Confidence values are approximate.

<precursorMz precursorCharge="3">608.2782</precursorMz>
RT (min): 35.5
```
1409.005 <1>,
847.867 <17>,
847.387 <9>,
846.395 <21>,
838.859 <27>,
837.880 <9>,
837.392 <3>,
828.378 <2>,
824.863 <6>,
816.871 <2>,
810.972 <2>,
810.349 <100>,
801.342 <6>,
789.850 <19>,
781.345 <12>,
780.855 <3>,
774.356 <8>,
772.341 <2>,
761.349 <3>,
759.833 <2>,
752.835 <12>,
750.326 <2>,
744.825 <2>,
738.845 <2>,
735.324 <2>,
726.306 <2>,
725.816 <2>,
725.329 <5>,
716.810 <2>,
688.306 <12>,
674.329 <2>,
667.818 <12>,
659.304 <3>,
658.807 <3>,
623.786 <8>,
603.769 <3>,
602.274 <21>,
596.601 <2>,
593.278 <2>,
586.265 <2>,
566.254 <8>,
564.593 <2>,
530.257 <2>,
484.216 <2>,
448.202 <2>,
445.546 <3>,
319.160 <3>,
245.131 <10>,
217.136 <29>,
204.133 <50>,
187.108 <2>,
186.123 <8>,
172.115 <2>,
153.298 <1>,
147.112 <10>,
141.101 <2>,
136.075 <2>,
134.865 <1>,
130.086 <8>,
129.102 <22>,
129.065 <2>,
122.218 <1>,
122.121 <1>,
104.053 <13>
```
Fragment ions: y1 = 147.112; y2 = 204.133; y3 = 319.160; y4 = 448.202; y11²⁺ = 667.818; y12²⁺ = 725.329; y13²⁺ = 789.850; y14²⁺ = 846.395; b2 = 245.131; b12²⁺ = 752.835; b13²⁺ = 810.349; b14²⁺ = 838.859; y1-H2O = 129.102; y1-NH3 = 130.086; y2-H2O = 186.123; y2-NH3 = 187.108; y11-H2O²⁺ = 658.807; y11-NH3²⁺ = 659.304; y12-NH3²⁺ = 716.810; y14-H2O²⁺ = 837.392; y14-NH3²⁺ = 837.880; b13-H2O²⁺ = 801.342; a2 = 217.136; parent-H2O³⁺ = 602.274; immonium M = 104.053
Call: MLEDSQRRTEEEN[Deamidated]GK
How sure: 0.99
Not ruled out: -
Elemental formula: C71H119N23O31S
Calculated mass: 1821.8163 Da
Matched intensity: 74%
Backbone bonds with an ion: 8 of 14
Precursor neutral mass: 1821.813 Da
Order not shown by the fragments: S5-E11

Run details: The sample material stems from Homo sapiens. Conditions of this sample: material: colorectal tissue, microdissected cells (FFPE); clinical group: normal mucosa. enzyme=trypsin. The technique used to fragment the peptides was HCD.